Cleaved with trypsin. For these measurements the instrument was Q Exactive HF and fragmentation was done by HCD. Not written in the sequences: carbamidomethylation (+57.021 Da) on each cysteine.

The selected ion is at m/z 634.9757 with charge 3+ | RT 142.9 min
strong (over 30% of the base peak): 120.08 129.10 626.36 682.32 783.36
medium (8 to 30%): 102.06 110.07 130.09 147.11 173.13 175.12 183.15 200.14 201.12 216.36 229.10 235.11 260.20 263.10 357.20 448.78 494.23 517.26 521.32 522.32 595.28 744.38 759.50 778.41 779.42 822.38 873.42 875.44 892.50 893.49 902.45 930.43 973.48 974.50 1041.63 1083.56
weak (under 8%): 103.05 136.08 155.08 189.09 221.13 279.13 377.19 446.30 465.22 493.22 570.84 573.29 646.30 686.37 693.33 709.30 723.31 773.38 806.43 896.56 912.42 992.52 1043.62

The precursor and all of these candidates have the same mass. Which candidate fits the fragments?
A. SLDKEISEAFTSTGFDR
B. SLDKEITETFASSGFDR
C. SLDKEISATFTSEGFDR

A.

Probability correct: 0.99
Assignments: [(120.08, "imm. F"), (682.32, "y6"), (783.36, "y7"), (494.23, "y4"), (173.13, "a2"), (175.12, "y1"), (595.28, "y5"), (973.48, "b9"), (930.43, "y8"), (201.12, "b2"), (902.45, "b8"), (102.06, "imm. E"), (573.29, "b5"), (686.37, "b6"), (912.42, "y8-H2O")]